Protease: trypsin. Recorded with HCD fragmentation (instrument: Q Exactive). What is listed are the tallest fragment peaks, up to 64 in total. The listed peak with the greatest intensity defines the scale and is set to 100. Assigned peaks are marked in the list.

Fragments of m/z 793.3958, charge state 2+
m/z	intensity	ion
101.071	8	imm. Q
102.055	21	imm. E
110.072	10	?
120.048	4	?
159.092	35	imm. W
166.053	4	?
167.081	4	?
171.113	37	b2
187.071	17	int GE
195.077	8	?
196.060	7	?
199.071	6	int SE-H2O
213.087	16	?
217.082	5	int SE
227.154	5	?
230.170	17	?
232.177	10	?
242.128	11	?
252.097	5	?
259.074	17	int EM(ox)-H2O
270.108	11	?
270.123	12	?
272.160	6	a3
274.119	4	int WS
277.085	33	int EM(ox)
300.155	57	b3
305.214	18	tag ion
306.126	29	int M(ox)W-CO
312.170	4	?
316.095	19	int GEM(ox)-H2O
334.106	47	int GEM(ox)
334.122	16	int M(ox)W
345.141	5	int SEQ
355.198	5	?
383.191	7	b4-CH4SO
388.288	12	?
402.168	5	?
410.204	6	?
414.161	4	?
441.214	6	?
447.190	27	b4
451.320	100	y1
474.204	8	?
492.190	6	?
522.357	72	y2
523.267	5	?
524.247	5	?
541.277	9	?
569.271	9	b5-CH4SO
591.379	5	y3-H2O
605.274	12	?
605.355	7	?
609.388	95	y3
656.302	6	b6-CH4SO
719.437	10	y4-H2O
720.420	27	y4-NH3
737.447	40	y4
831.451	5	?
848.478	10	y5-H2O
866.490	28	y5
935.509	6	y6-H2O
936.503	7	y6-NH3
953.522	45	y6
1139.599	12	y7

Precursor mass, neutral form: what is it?
Multiplying (m/z − 1.00728) by 2 gives a neutral mass of 1584.777 Da.

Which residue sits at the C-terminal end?
The residue is lysine (K).

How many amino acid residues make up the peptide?
11 residues.

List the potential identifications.
LGEM(ox)WSEQSAK(tmtpro), 0.99

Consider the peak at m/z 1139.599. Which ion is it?
The peak at m/z 1139.599 is the ion y7, which here means the last 7 residues (WSEQSAK), charge 1+.

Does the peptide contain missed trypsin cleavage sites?
Missed sites: 0.

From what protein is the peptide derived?
High mobility group protein B2 (HMGB2, P26583), residues 129 to 139.

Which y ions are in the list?
y1, y2, y3, y4, y5, y6 and y7.